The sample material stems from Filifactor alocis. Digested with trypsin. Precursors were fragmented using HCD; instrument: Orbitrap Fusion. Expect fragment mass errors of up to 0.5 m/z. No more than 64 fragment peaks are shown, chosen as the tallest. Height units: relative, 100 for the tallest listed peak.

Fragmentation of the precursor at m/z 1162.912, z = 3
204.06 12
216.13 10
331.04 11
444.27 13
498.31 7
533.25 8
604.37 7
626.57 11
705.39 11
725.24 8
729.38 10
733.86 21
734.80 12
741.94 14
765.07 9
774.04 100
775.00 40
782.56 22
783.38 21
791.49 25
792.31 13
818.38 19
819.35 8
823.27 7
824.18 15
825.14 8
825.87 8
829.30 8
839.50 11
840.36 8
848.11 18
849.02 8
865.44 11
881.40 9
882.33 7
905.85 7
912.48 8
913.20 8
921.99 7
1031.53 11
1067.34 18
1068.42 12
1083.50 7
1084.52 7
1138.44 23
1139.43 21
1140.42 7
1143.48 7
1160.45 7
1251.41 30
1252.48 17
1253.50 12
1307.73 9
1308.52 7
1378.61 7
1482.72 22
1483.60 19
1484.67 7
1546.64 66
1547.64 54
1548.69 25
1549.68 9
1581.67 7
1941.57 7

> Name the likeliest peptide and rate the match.
KITM(+15.99)DEFWALNTDIFVPAAM(+15.99)ENVLTAETVGK
How sure: 0.99

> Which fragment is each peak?
204.06  y2
533.25  y5
604.37  y6
626.57  b10++
705.39  y7
725.24  y14++
733.86  b12++
774.04  y15++
791.49  b13++
818.38  y8
819.35  y8 iso1
823.27  y16++
848.11  b14++
881.40  b7
912.48  b15-H2O++
1031.53  y10
1067.34  b8
1068.42  b8 iso1
1138.44  b9
1139.43  b9 iso1
1143.48  y11-NH3
1160.45  y11
1251.41  b10
1252.48  b10 iso1
1307.73  y12
1378.61  y13
1546.64  y15
1547.64  y15 iso1
1581.67  b13

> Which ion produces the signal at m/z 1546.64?
Identity of m/z 1546.64: y15 - the last 15 residues (PAAMENVLTAETVGK), charge 1+.

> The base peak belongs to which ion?
The annotation at m/z 774.04 is y15++, which stands for the last 15 residues (PAAMENVLTAETVGK), charge 2+.

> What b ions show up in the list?
b7, b8, b9, b10, b12, b13 and b14.